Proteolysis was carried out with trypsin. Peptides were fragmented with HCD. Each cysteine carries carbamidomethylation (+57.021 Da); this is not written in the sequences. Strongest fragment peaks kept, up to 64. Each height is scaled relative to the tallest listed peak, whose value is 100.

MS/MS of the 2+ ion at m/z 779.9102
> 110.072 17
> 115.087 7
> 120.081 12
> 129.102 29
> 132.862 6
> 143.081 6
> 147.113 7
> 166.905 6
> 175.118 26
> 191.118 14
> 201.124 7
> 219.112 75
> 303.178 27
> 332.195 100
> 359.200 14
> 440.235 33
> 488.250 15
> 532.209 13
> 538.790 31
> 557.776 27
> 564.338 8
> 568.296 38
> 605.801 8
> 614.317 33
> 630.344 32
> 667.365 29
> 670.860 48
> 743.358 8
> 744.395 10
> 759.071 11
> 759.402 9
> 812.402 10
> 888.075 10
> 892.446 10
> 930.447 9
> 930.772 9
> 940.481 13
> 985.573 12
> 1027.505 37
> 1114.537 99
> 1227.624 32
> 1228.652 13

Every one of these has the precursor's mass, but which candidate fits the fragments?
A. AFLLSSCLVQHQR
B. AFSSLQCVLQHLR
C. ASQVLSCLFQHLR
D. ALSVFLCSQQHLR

Which one? A, AFLLSSCLVQHQR. The matched b and y ions number 16 for A, 4 for B, 2 for C and 2 for D.

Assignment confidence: 0.99
Peak labels:
175.118 → y1
303.178 → y2
440.235 → y3
568.296 → y4
667.365 → y5
940.481 → y7
1027.505 → y8
1114.537 → y9
557.776 → y9++
1227.624 → y10
614.317 → y10++
670.860 → y11++
744.395 → y12++
219.112 → b2
332.195 → b3
892.446 → b8
605.801 → y10-NH3++
191.118 → a2
201.124 → LS internal
110.072 → immonium H
120.081 → immonium F